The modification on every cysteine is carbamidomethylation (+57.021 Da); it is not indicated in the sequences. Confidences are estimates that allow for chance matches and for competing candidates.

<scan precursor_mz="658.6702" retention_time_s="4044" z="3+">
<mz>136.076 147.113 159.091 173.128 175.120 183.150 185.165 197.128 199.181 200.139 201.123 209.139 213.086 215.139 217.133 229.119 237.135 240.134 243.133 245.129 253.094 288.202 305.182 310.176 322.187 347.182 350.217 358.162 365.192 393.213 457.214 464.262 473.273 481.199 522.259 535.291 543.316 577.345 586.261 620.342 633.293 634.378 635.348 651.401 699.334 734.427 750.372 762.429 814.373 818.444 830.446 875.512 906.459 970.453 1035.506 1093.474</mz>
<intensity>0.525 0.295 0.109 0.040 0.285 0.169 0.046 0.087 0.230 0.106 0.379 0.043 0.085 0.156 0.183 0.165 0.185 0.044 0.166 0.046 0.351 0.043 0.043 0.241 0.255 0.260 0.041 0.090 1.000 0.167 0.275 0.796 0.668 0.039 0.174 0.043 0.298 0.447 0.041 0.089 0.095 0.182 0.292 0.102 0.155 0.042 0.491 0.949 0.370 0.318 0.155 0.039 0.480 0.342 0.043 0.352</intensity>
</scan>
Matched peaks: 147.113: y1 | 310.176: y2 | 457.214: y3 | 586.261: y4 | 699.334: y5 | 814.373: y6 | 970.453: y8 | 365.192: b3 | 464.262: b4 | 577.345: b5 | 634.378: b6 | 762.429: b7 | 875.512: b8 | 393.213: y3-CH4SO | 522.259: y4-CH4SO | 750.372: y6-CH4SO | 906.459: y8-CH4SO | 1035.506: y9-CH4SO | 347.182: b3-H2O | 200.139: a2 | 734.427: a7 | 201.123: internal DL-CO | 209.139: internal HV-CO | 215.139: internal IE-CO | 229.119: internal DL | 237.135: internal HV | 243.133: internal IE | 350.217: internal LHV | 358.162: internal DLE | 136.076: Imm-Y
Putative peptide: NLHVLGQIEGVDLEM[Oxidation]YK, almost certain, 99%
Modified residues: oxidation on M15; Chemical formula: C87H140N22O28S; Monoisotopic mass: 1972.9928 Da; Precursor error: -2.0 ppm; Intensity explained: 66%; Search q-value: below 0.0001; Measured neutral mass: 1972.989 Da; Order not fixed by the main ion series: N1-H3, G10-V11
Probable co-eluting peptide: ILHDLDTVFKDDFHNPTFPAGTK (4+, m/z 657.83): 305.182: y3 | 473.273: y5 | 620.342: y6 | 818.444: y8

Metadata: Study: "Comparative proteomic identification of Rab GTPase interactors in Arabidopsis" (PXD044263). Organism of origin: Arabidopsis thaliana. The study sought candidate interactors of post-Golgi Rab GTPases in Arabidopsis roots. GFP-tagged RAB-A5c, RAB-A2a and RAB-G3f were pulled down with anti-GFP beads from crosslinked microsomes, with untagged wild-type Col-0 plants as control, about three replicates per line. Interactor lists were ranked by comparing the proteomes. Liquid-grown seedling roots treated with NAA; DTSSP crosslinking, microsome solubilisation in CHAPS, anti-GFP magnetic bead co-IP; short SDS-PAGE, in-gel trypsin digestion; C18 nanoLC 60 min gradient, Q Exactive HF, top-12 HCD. Digested with trypsin.